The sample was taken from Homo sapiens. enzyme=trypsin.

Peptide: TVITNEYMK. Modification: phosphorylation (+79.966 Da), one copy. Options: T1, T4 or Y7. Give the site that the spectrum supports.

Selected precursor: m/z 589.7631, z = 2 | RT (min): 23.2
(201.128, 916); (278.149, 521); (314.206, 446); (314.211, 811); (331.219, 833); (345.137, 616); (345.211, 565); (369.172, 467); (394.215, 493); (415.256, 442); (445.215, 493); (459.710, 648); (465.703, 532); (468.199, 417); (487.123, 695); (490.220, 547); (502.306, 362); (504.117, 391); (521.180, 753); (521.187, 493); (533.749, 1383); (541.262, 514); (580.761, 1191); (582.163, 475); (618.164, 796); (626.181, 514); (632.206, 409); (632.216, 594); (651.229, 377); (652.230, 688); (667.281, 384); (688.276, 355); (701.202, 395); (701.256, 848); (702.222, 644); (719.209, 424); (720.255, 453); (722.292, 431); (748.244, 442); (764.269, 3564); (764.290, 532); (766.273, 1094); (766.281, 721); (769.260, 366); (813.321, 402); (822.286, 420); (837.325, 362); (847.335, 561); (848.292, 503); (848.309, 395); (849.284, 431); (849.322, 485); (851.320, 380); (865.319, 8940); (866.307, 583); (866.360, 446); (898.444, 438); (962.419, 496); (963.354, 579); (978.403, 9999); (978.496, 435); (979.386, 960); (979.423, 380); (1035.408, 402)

ion(s): b4 at 415.256, y3 at 521.180 and y5 at 764.269 | fits: Y7 | does not fit: T4. ion(s): y5 at 764.269, y6 at 865.319 and y7 at 978.403 | fits: Y7 | does not fit: T1. The modification is assigned to Y7: TVITNEY[Phospho]MK.

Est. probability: 99%
Fragment matches: 278.149 -> y2; 521.180 -> y3; 764.269 -> y5; 865.319 -> y6; 978.403 -> y7; 314.206 -> b3; 415.256 -> b4; 632.216 -> y4-H2O; 848.292 -> y6-NH3; 580.761 -> precursor-H2O(2+); 487.123 -> internal-NEY[Phospho]; 504.117 -> internal-EY[Phospho]M; 618.164 -> internal-NEY[Phospho]M